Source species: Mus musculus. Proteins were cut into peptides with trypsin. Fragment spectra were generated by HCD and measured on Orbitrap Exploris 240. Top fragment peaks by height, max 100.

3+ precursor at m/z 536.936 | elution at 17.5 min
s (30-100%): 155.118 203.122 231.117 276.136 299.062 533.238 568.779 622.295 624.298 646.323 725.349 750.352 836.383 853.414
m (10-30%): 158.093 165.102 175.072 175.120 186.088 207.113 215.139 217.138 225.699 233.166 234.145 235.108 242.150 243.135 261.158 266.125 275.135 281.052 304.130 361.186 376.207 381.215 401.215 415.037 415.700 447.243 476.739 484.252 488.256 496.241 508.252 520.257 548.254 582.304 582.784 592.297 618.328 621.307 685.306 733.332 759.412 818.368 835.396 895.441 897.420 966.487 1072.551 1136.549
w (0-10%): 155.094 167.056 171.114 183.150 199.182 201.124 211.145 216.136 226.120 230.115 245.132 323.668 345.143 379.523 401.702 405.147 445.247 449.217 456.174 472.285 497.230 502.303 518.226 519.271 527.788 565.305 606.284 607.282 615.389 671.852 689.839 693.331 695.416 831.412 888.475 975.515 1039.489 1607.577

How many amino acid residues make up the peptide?
Residues: 14.

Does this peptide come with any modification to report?
Affirmative: oxidation on M11.

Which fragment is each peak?
175.120 y1
401.215 y3
548.254 y4
685.306 y5
895.441 y7
476.739 y8²⁺
1039.489 y9
520.257 y9²⁺
1136.549 y10
568.779 y10²⁺
689.839 y12²⁺
231.117 b2
158.093 y1-NH3
484.252 y4-CH4SO
621.307 y5-CH4SO
888.475 y8-CH4SO
488.256 y9-CH4SO²⁺
1072.551 y10-CH4SO
624.298 y11-H2O²⁺
203.122 a2

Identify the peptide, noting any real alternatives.
* VMIEPSGPIHM[Oxidation]PER: 99%

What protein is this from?
Nephronectin (Npnt, Q91V88), residues 259 to 272.

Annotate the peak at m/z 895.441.
The peak at m/z 895.441 is y7: the last 7 residues (PIHMPER), charge 1+.

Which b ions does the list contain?
b2.

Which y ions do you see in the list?
y1, y3, y4, y5, y7, y8, y9, y10 and y12.